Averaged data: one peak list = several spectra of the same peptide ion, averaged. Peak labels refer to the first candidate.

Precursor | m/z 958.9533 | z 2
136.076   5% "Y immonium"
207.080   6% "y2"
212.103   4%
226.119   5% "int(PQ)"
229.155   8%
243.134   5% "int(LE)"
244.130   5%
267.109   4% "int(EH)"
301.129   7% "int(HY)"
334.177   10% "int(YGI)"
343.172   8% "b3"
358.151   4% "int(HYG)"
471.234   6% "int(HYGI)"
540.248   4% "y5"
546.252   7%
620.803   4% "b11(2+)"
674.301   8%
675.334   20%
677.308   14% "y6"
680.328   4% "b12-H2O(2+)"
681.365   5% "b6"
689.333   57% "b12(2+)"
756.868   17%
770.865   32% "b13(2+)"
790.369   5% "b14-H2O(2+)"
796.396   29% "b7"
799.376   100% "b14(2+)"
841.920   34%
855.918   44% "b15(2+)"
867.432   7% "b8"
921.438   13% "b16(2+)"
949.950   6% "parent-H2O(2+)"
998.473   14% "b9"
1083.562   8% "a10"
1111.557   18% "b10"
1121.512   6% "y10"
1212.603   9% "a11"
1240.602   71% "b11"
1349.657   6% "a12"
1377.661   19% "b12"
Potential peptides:
  GREPQLDAMLEHYGIMG 0.99
Intensity explained: 84% | Backbone bonds with an ion: 12 of 16

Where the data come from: The sample was prepared from Escherichia coli. The experiment used HCD for fragmentation.